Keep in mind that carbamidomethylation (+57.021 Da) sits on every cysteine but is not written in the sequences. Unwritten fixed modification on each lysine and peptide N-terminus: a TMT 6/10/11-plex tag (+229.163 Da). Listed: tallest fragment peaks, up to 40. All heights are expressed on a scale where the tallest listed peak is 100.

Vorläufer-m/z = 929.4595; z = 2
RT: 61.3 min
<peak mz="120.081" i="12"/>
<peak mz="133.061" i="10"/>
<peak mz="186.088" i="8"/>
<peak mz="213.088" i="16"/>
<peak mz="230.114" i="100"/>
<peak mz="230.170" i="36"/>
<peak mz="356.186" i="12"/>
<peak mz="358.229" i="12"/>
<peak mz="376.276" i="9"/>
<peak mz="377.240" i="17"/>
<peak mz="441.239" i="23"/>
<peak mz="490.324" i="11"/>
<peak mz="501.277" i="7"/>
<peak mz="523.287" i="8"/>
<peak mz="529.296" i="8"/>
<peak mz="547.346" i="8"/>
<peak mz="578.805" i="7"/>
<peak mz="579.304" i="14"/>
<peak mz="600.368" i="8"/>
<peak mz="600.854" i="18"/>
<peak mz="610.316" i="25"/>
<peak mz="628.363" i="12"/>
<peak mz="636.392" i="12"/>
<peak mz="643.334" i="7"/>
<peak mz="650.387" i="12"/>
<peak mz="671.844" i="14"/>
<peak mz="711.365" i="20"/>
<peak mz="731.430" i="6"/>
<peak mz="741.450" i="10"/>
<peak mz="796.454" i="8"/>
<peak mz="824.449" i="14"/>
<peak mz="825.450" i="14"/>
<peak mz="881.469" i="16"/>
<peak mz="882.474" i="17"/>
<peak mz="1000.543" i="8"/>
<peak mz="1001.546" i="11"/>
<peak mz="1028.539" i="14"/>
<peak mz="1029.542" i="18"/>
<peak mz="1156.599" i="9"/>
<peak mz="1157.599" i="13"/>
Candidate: QHDTLGFQQGVGMPN - high
Elemental formula: C77[13C]4H125N22[15N]O25S
Cleavages seen: 9 of 14
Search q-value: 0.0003
Taxon: Drosophila melanogaster
Measured neutral mass: 1856.904 Da
Order not shown by the fragments: H2-D3, Q9-M13
Peaks accounted for:
<peak mz="120.081" i="12"/> <F immonium>
<peak mz="133.061" i="10"/> <y1+>
<peak mz="186.088" i="8"/> <internal QG>
<peak mz="213.088" i="16"/> <y2-NH3+>
<peak mz="230.114" i="100"/> <y2+>
<peak mz="230.170" i="36"/> <tag ion>
<peak mz="356.186" i="12"/> <unassigned>
<peak mz="358.229" i="12"/> <b1+>
<peak mz="376.276" i="9"/> <unassigned>
<peak mz="377.240" i="17"/> <unassigned>
<peak mz="441.239" i="23"/> <unassigned>
<peak mz="490.324" i="11"/> <unassigned>
<peak mz="501.277" i="7"/> <unassigned>
<peak mz="523.287" i="8"/> <unassigned>
<peak mz="529.296" i="8"/> <unassigned>
<peak mz="547.346" i="8"/> <unassigned>
<peak mz="578.805" i="7"/> <b8++>
<peak mz="579.304" i="14"/> <unassigned>
<peak mz="600.368" i="8"/> <unassigned>
<peak mz="600.854" i="18"/> <unassigned>
<peak mz="610.316" i="25"/> <b3+>
<peak mz="628.363" i="12"/> <unassigned>
<peak mz="636.392" i="12"/> <unassigned>
<peak mz="643.334" i="7"/> <unassigned>
<peak mz="650.387" i="12"/> <unassigned>
<peak mz="671.844" i="14"/> <unassigned>
<peak mz="711.365" i="20"/> <b4+>
<peak mz="731.430" i="6"/> <unassigned>
<peak mz="741.450" i="10"/> <unassigned>
<peak mz="796.454" i="8"/> <a5+>
<peak mz="824.449" i="14"/> <b5+>
<peak mz="825.450" i="14"/> <b5+ isotope>
<peak mz="881.469" i="16"/> <b6+>
<peak mz="882.474" i="17"/> <b6+ isotope>
<peak mz="1000.543" i="8"/> <a7+>
<peak mz="1001.546" i="11"/> <unassigned>
<peak mz="1028.539" i="14"/> <b7+>
<peak mz="1029.542" i="18"/> <b7+ isotope>
<peak mz="1156.599" i="9"/> <b8+>
<peak mz="1157.599" i="13"/> <unassigned>

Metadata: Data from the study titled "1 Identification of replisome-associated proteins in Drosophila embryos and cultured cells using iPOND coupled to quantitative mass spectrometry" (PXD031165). The material is from Drosophila melanogaster. Conditions of this sample: extract: iPOND streptavidin pull-down of EdU-labelled nascent chromatin; multiplexed conditions: EdU pulse and thymidine chase replicates. Proteins were proteolysed with trypsin. Fragmentation method: HCD.